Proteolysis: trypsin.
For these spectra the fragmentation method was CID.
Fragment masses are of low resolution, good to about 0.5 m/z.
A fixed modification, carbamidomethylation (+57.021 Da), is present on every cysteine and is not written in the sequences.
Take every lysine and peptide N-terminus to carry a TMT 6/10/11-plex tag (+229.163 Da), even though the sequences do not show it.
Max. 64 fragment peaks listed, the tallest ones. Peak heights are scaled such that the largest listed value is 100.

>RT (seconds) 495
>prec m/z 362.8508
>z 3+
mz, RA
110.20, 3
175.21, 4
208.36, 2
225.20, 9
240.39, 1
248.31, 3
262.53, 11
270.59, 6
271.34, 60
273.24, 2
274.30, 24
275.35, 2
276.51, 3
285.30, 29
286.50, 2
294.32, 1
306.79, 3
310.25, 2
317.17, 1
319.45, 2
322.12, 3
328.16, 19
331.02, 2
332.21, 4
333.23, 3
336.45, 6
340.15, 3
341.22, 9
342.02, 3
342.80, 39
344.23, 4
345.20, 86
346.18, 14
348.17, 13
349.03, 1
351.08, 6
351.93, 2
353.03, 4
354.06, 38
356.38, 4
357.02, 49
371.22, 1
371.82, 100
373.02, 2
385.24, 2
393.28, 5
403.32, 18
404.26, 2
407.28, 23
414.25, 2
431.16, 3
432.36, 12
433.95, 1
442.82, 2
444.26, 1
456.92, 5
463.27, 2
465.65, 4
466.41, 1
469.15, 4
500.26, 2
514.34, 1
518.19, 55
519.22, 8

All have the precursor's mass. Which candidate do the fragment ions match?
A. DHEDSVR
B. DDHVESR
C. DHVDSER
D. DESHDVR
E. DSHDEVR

E, peptide DSHDEVR. Counting the matched b and y ions gives 6 for A, 6 for B, 5 for C, 7 for D and 12 for E.

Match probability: 99%
Matched peaks: 175.21 is y1, 274.30 is y2, 403.32 is y3, 518.19 is y4, 328.16 is y5^2, 371.82 is y6^2, 345.20 is b1, 432.36 is b2, 285.30 is b3^2, 342.80 is b4^2, 407.28 is b5^2, 456.92 is b6^2, 357.02 is parent-H2O^3, 110.20 is immonium H, 519.22 is y4 isotope